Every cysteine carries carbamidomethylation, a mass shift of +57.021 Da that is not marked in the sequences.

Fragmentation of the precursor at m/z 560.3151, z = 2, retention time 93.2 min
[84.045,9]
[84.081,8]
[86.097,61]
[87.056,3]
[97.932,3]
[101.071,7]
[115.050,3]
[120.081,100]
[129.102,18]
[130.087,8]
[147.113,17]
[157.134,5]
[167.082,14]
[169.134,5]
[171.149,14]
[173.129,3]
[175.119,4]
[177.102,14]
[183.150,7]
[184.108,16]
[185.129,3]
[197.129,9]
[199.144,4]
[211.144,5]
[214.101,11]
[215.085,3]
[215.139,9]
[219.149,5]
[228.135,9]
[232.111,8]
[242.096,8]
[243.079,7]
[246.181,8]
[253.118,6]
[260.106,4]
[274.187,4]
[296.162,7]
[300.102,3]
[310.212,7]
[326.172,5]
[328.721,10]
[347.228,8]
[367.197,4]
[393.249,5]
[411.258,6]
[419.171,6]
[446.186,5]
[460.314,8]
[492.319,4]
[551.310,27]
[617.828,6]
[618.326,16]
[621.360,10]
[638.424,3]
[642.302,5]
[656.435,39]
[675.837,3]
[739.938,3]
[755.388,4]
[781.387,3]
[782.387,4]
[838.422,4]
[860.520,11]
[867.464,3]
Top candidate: QMGFPVLTVK [99%]
Mods: none | Monoisotopic mass: 1118.6158 Da | Intensity explained: 66% | Backbone bonds with an ion: 6 of 9 | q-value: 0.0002 | Protein: Aminopeptidase (NEMVEDRAFT_v1g240852, A7RUV9) | Protein positions: 452-461
Peak labels:
imm(F): 120.081
imm(L/I): 86.097
y6: 656.435
precursor-H2O++: 551.310
y1-H2O: 129.102
y1: 147.113
y8: 860.520
y6++: 328.721
internal PV: 197.129
internal LT: 215.139
imm(Q-NH3): 84.045
y3: 347.228
imm(K-NH3): 84.081
y4: 460.314
y1-NH3: 130.087
a2: 232.111
b2-H2O: 242.096
y2: 246.181
a1: 101.071
internal PVL: 310.212
b2-NH3: 243.079
internal PVLT: 411.258
internal PV-CO: 169.134
y7-H2O++: 393.249
b4-H2O: 446.186
b6-H2O: 642.302
b2: 260.106
b7-H2O: 755.388
b3-NH3: 300.102
y6-H2O: 638.424

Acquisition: The biological material was derived from Nematostella vectensis. Protease used: trypsin. The mass spectrometer used was Q Exactive, with HCD as the fragmentation method.